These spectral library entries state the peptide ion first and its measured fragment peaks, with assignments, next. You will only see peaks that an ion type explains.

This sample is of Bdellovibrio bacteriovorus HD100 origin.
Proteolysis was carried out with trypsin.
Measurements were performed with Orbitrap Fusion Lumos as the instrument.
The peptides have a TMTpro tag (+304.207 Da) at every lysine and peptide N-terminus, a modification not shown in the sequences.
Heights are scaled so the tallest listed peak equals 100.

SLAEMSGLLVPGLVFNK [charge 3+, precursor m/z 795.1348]
155.081|10 <internal PG>
268.165|25 <internal PGL>
367.233|9 <internal LVPG>
451.319|30 <y1>
539.831|20 <y7^2+>
548.371|29 <a3>
565.359|38 <y2>
576.367|14 <b3>
705.408|71 <b4>
712.430|52 <y3>
811.500|24 <y4>
836.449|17 <b5>
923.478|14 <b6>
962.491|19 <b7-H2O>
980.500|81 <b7>
1078.657|100 <y7>
1093.583|54 <b8>
1206.672|25 <b9>
Probability correct: 98%

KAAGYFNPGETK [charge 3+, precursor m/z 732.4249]
305.215|39 <tag ion>
418.245|20 <y5^2+>
440.298|22 <b3^2+>
451.320|76 <y1>
468.810|25 <b4^2+>
550.339|53 <b5^2+>
552.369|52 <y2>
623.875|47 <b6^2+>
680.895|68 <b7^2+>
738.432|28 <y4>
822.464|13 <b10^2+>
835.486|100 <y5>
1099.682|14 <b5>
Probability correct: 99%

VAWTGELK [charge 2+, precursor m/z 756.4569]
305.214|29 <tag ion>
376.288|34 <a1>
404.283|100 <b1>
451.320|79 <y1>
475.320|41 <b2>
564.405|21 <y2>
633.401|7 <a3>
661.396|22 <b3>
693.447|8 <y3>
747.453|8 <precursor-H2O^2+>
750.470|25 <y4>
762.446|15 <b4>
851.514|29 <y5>
920.513|5 <a6>
948.509|25 <b6>
1037.597|19 <y6>
1061.593|16 <b7>
1108.630|40 <y7>
Probability correct: 99%

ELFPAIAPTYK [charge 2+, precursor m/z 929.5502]
282.180|3 <internal PAI>
305.213|9 <tag ion>
353.218|4 <internal PAIA>
406.261|5 <a1>
429.248|2 <internal LFPA>
433.255|3 <y5-H2O^2+>
434.256|51 <b1>
451.319|29 <y1>
519.346|7 <a2>
547.340|52 <b2>
582.850|2 <y8^2+>
614.381|12 <y2>
666.413|25 <a3>
694.408|83 <b3>
715.432|6 <y3>
791.456|4 <b4>
794.473|3 <y4-H2O>
812.481|100 <y4>
834.504|5 <a5>
862.496|29 <b5>
883.517|41 <y5>
947.582|8 <a6>
975.581|28 <b6>
996.609|9 <y6>
1046.620|26 <b7>
1067.642|4 <y7>
1164.691|43 <y8>
1311.761|7 <y9>
1424.856|4 <y10>
Probability correct: 99%

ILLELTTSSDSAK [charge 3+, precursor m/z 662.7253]
185.092|6 <internal TT-H2O>
203.066|2 <internal SD>
203.102|2 <internal TT>
215.138|3 <internal LT>
243.134|3 <internal LE>
272.088|3 <internal SSD-H2O>
290.098|3 <internal SSD>
305.215|5 <tag ion>
390.303|5 <a1>
397.221|1 <y5-H2O^2+>
418.298|21 <b1>
451.320|49 <y1>
522.356|30 <y2>
531.382|37 <b2>
609.388|30 <y3>
616.470|2 <a3>
644.466|40 <b3>
706.405|3 <y4-H2O>
724.415|17 <y4>
745.514|4 <a4>
773.508|100 <b4>
793.436|4 <y5-H2O>
811.448|16 <y5>
858.598|2 <a5>
880.469|3 <y6-H2O>
886.592|23 <b5>
898.479|12 <y6>
969.629|7 <b6-H2O>
981.519|1 <y7-H2O>
987.638|7 <b6>
999.524|5 <y7>
1070.680|2 <b7-H2O>
1100.572|2 <y8>
Probability correct: 99%

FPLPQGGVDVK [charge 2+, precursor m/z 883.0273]
226.118|5 <internal PQ>
283.139|3 <internal PQG>
305.214|18 <tag ion>
424.287|36 <a1>
436.253|3 <internal PLPQ>
439.230|5 <internal PQGGV>
451.318|29 <y1>
452.282|100 <b1>
549.335|7 <b2>
550.387|28 <y2>
552.321|28 <y8^2+>
554.258|7 <internal PQGGVD>
634.425|19 <a3>
657.391|4 <y10^2+>
662.419|43 <b3>
665.414|17 <y3>
764.484|6 <y4>
821.506|7 <y5>
874.511|3 <precursor-NH3^2+>
878.525|22 <y6>
887.531|6 <b5>
989.562|3 <y7-NH3>
1085.631|4 <y8-H2O>
1100.640|3 <b8>
1103.636|73 <y8>
1215.671|11 <b9>
1295.768|3 <y10-H2O>
1313.773|39 <y10>
Probability correct: 99%